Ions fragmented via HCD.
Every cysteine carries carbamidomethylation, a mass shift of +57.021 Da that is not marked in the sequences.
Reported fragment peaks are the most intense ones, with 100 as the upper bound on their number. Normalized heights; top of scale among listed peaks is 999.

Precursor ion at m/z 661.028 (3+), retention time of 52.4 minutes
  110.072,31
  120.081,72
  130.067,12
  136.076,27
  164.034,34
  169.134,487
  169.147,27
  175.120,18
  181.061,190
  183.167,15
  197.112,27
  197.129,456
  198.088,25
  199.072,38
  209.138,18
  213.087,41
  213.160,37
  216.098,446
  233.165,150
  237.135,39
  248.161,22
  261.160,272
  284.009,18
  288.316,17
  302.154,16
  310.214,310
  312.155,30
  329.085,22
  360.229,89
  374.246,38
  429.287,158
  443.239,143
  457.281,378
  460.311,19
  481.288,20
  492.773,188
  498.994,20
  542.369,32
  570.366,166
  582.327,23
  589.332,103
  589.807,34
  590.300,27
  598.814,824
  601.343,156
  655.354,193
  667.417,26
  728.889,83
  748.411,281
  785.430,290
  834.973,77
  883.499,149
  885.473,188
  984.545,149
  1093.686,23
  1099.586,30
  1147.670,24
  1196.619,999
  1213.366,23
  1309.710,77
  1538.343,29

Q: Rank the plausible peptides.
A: SQPVLFIPDVHFANLQR (0.99)

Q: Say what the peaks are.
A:
  175.12 y1
  601.34 y5
  748.41 y6
  885.47 y7
  443.24 y7^2
  984.55 y8
  492.77 y8^2
  1196.62 y10
  598.81 y10^2
  1309.71 y11
  655.35 y11^2
  728.89 y12^2
  785.43 y13^2
  834.97 y14^2
  883.50 y15^2
  589.33 y15^3
  216.10 b2
  589.81 y10-18^2
  590.30 y10-17^2
  198.09 b2-18
  199.07 b2-17
  169.13 internal-PV-28
  197.13 internal-PV
  209.14 internal-VH-28
  213.09 internal-PD
  213.16 internal-VL
  233.17 internal-LF-28
  237.14 internal-VH
  261.16 internal-LF
  310.21 internal-PVL
  312.16 internal-PDV
  360.23 internal-VLF
  374.25 internal-LFI
  457.28 internal-PVLF
  570.37 internal-PVLFI
  667.42 internal-PVLFIP
  110.07 H immonium
  120.08 F immonium